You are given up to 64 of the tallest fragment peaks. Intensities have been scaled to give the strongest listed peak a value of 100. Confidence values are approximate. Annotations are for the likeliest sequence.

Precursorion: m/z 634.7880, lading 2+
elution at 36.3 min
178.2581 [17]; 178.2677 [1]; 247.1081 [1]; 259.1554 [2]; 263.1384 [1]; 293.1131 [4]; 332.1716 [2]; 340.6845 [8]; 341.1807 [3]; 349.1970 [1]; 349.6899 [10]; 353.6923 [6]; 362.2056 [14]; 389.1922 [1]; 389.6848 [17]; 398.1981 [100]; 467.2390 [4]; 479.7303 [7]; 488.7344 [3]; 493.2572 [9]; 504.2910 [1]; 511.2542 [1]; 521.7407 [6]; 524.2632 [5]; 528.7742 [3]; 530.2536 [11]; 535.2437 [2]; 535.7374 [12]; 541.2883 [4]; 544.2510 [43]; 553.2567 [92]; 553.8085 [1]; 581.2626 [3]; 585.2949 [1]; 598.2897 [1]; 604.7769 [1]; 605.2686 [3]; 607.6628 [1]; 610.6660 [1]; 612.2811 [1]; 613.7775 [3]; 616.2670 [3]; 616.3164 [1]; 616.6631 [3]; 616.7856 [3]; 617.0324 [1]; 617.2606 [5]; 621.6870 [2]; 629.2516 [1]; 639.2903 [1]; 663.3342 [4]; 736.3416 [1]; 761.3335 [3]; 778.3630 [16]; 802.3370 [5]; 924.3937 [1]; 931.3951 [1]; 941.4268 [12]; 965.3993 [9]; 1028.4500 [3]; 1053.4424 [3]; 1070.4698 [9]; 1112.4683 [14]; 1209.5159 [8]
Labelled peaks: y6 at 802.34, y7 +Y at 965.40, y8 +F at 1112.47, b3 +RFY at 467.24, b4 +G at 524.26, b5 2+ +R at 340.68, b6 2+ +D at 398.20, b7 2+ +Y at 479.73, b8 2+ +E at 544.25, y2-H2O at 293.11, b5-NH3 at 663.33, b5-NH3 2+ at 332.17, b6-NH3 at 778.36, b6-H2O 2+ at 389.19, b6-NH3 2+ at 389.68, b7-NH3 at 941.43, b8-NH3 at 1070.47, b8-H2O 2+ at 535.24, b8-NH3 2+ at 535.74
Top candidate: RFYGRDYEY
Probability correct: 99%
Modifications: none
Calculated monoisotopic mass: 1267.5622 Da
Error: -0.6 ppm
Intensity explained: 53%
Cleavages seen: 8 of 8
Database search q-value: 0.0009
From protein: Heterogeneous nuclear ribonucleoprotein U-like protein 2 (HNRNPUL2, Q1KMD3)
Residues: 700-708
Measured neutral mass: 1267.561 Da
Residues whose order the peaks leave open: none

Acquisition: The sample is from Homo sapiens. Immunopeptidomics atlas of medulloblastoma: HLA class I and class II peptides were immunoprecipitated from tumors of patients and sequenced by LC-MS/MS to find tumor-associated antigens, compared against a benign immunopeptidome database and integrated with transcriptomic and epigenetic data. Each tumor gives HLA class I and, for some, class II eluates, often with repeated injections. The sample: material: brain tumor tissue; clinical group: medulloblastoma; extract: HLA class I immunoprecipitation (W6/32). These are peptides measured without any protease digest. The measurements used Orbitrap Fusion Lumos as the mass spectrometer and CID for fragmentation.